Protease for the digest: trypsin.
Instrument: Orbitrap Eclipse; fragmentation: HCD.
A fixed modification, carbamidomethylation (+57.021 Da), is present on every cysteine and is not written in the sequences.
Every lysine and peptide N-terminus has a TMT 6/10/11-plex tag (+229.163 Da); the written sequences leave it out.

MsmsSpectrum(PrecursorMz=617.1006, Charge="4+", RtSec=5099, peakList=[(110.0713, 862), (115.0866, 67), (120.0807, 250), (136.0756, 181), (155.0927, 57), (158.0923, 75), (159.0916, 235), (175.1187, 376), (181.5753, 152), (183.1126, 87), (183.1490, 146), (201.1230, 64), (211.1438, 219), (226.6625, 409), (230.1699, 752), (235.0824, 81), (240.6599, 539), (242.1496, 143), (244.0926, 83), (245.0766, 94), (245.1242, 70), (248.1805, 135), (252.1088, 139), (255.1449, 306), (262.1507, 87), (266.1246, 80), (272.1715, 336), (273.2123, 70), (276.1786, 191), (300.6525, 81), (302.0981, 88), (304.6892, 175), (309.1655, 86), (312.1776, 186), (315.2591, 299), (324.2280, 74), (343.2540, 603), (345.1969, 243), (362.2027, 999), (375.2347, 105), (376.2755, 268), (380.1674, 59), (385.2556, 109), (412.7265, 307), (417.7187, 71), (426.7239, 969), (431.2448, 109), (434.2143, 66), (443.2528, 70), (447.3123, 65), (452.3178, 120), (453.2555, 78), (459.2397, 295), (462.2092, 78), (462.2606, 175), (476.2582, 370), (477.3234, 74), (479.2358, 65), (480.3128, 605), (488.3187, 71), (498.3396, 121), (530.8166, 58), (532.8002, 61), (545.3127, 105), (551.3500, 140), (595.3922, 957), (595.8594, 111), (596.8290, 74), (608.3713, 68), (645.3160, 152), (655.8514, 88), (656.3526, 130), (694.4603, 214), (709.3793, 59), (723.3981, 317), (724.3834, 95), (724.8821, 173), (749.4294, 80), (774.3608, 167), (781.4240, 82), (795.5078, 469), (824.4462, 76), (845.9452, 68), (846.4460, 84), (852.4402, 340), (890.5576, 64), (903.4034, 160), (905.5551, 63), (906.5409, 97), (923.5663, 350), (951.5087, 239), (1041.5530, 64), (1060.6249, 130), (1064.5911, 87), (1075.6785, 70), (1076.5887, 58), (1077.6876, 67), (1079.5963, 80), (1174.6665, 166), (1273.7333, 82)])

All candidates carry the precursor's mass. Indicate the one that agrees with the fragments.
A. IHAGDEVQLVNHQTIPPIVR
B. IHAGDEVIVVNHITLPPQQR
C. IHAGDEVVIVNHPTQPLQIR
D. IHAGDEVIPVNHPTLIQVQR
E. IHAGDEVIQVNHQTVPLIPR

E

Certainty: very high
Matched peaks: 362.2027 b5^2 | 426.7239 b6^2 | 595.3922 y5 | 110.0713 imm H | 230.1699 tag ion | 480.3128 b2 | 343.2540 b1 | 240.6599 b2^2 | 795.5078 y7 | 175.1187 y1 | 476.2582 b7^2 | 923.5663 y8 | 852.4402 b6 | 272.1715 y2 | 723.3981 b5 | 255.1449 y2-17 | 315.2591 a1 | 951.5087 b7 | 211.1438 int PL | 694.4603 y6 | 276.1786 b3^2 | 304.6892 b4^2 | 1174.6665 y10 | 183.1490 int PL-28 | 242.1496 int IQ | 551.3500 b3 | 252.1088 int NH | 1060.6249 y9 | 498.3396 y4 | 452.3178 a2 | 385.2556 y3 | 906.5409 y8-17 | 245.0766 int DE | 302.0981 int GDE | 183.1126 int TV-18 | 1064.5911 b8 | 244.0926 int AGD | 1273.7333 y11 | 749.4294 y13-17^2 | 266.1246 int HQ | 824.4462 a6 | 158.0923 y1-17 | 324.2280 int PLI | 596.8290 b9^2 | 417.7187 b6-18^2 | 608.3713 b4 | 479.2358 int QVNH | 201.1230 int TV | 905.5551 y8-18 | 532.8002 b8^2 | 380.1674 int NHQ | 530.8166 y9^2